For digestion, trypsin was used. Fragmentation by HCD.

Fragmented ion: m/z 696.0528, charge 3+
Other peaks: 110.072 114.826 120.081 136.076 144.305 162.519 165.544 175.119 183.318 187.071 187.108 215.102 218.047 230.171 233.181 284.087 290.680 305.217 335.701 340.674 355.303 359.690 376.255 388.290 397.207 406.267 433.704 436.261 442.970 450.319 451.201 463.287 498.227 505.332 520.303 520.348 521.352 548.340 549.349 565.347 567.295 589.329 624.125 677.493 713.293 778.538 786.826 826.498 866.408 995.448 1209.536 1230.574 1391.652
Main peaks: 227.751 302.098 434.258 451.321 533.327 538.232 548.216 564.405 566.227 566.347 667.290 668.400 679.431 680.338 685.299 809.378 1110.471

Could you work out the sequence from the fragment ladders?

The precursor is at m/z 696.0528, its charge is 3+, and its neutral mass is 2085.137 Da.

The y-ion series, read from the C-terminus, with a start of 19.018 (water plus a proton):
y1 451.321: +432.303 = K(+304.21)
y2 564.405: +113.084 = L/I
y3 677.493: +113.088 = L/I
y4 778.538: +101.045 = T
Delta mass, final y ion to intact peptide (MH+): 1307.61 = a stretch that the mass alone does not identify

b series, reading in from the N-terminus, initial value a proton (1.007):
b1 376.255: +375.248 = A with the terminal +304.21
b2 463.287: +87.032 = S
b3 520.303: +57.016 = G
b4 680.338: +160.035 = C(+57.02)
b5 809.378: +129.040 = E
b6 866.408: +57.030 = G
b7 995.448: +129.040 = E
b8 1110.471: +115.023 = D
b9 1209.536: +99.065 = V

From b 1209.536, y 778.538 and the neutral mass: 99.08 = V

Matched peptide: [TMTpro]-ASGC[Carbamidomethyl]EGEDVVTLLK[TMTpro]. Calculated mass: 2085.127 Da. Note that the steps do not separate L from I.

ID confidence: very high, 99%
Peak annotations: {"y(1)": 451.32, "y(2)": 564.41, "y(3)": 677.49, "y(4)": 778.54, "b(1)": 376.26, "b(2)": 463.29, "b(3)": 520.30, "b(4)": 680.34, "b(5)": 809.38, "b(6)": 866.41, "b(7)": 995.45, "b(8)": 1110.47, "b(9)": 1209.54, "b(11)-H2O": 1391.65, "internal GED-H2O": 284.09, "internal GED": 302.10, "whole tag": 305.22}